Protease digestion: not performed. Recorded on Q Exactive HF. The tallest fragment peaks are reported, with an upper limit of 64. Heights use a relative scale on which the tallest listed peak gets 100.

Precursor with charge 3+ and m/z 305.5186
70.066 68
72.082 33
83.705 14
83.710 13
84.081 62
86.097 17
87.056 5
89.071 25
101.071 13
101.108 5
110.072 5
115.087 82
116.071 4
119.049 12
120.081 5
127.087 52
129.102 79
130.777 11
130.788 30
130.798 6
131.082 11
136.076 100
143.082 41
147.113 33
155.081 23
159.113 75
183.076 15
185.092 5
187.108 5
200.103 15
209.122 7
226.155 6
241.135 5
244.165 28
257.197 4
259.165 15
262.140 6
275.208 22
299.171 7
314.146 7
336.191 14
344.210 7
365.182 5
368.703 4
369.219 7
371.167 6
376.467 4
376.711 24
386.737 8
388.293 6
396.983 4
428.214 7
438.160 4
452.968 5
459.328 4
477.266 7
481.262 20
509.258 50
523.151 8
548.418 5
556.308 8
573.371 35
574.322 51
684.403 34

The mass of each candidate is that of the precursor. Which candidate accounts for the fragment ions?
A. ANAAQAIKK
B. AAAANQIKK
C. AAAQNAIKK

(C)
The b and y ions that match come to 4 for A, 5 for B and 7 for C.

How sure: 0.99
Peak assignments: imm(K-17) 84.08 | imm(L/I) 86.10 | imm(N) 87.06 | imm(Q) 101.07 | imm(K) 101.11 | a2 115.09 | y1-18 129.10 | b2 143.08 | y1 147.11 | y2-18 257.20 | y2 275.21 | internal NAI 299.17 | internal AQN 314.15 | y7^2 386.74 | y3 388.29 | y4 459.33 | y5 573.37 | y6-17 684.40